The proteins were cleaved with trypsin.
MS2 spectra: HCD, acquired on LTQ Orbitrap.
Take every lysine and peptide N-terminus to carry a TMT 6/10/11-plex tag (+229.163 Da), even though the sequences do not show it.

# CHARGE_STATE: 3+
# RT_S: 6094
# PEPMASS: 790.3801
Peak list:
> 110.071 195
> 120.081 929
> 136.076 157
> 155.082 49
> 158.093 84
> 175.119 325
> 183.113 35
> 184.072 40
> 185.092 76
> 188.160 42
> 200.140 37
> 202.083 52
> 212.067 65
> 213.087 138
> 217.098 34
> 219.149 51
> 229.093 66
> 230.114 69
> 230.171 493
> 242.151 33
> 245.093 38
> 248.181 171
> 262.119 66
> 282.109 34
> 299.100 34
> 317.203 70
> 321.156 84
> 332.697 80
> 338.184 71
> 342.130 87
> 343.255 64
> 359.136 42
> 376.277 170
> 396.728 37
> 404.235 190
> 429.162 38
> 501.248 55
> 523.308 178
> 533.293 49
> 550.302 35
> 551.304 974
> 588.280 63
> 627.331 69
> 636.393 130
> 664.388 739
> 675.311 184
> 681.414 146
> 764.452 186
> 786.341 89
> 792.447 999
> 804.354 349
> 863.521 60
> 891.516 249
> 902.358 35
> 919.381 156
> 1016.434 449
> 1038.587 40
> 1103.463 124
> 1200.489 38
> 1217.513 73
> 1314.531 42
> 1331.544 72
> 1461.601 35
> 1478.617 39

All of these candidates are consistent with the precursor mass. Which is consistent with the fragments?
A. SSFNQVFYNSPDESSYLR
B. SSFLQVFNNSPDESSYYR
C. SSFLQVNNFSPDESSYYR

The answer is B.

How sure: 0.99
Identified fragments:
m/z 792.447: b5
m/z 551.304: b3
m/z 120.081: immonium F
m/z 664.388: b4
m/z 230.171: cleaved tag
m/z 1016.434: y8
m/z 804.354: y6
m/z 175.119: y1
m/z 891.516: b6
m/z 404.235: b2
m/z 764.452: a5
m/z 675.311: y5
m/z 523.308: a3
m/z 136.076: immonium Y
m/z 919.381: y7
m/z 213.087: int(PD)
m/z 636.393: a4
m/z 1103.463: y9
m/z 786.341: y6-H2O
m/z 342.130: int(PDE)
m/z 321.156: y2-NH3
m/z 158.093: y1-NH3
m/z 185.092: int(SP)
m/z 1217.513: y10
m/z 1331.544: y11
m/z 338.184: y2
m/z 317.203: b1
m/z 229.093: int(NN)
m/z 262.119: int(FN)
m/z 588.280: y4
m/z 863.521: a6
m/z 501.248: y3
m/z 202.083: int(NS)
m/z 533.293: b3-H2O
m/z 1314.531: y11-NH3
m/z 1038.587: b7
m/z 184.072: int(NS-H2O)
m/z 1478.617: y12
m/z 1200.489: y10-NH3
m/z 429.162: int(SPDE)
m/z 902.358: y7-NH3
m/z 1461.601: y12-NH3
m/z 242.151: int(LQ)